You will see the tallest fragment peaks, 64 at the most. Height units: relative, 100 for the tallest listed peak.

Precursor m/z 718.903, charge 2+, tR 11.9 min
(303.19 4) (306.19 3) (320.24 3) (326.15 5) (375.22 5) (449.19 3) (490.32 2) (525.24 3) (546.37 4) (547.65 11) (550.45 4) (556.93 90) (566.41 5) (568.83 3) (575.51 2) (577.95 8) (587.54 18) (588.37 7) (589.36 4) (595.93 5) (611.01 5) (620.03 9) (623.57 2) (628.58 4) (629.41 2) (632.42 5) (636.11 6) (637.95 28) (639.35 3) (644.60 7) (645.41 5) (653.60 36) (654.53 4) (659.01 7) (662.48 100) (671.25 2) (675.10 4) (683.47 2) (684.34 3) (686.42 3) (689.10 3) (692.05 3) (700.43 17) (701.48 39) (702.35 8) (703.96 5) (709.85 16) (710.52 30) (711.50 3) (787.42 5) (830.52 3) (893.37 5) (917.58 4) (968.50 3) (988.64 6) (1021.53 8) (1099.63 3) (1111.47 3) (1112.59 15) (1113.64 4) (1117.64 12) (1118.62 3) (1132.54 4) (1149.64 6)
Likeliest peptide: YREASSGAAKKRL 99%
Theoretical neutral mass: 1435.7896 Da
Bond coverage: 9 of 12
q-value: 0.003
Protein: Collagen alpha-1(VI) chain (COL6A1, P12109)
Measured neutral mass: 1435.791 Da
Order taken from the database: Y1-R2, S6-G7
Annotation:
686.42  y_6
830.52  y_8
917.58  y_9
988.64  y_10
1117.64  y_11
320.24  b_2
449.19  b_3
893.37  b_9
1021.53  b_10
1149.64  b_11
653.60  b_12 2+
1099.63  y_11-H2O
303.19  b_2-NH3
1132.54  b_11-NH3
709.85  precursor-H2O 2+
1118.62  y_11 isotope

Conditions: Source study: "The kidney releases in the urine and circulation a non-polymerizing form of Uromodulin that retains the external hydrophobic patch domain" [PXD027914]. This one is from Homo sapiens. Recorded for this sample: method: Orbitrap Fusion Lumos, chymotrypsin digest, CID. The enzyme used for digestion was chymotrypsin. MS/MS fragmentation: CID. Fragment m/z values are accurate only to about 0.5.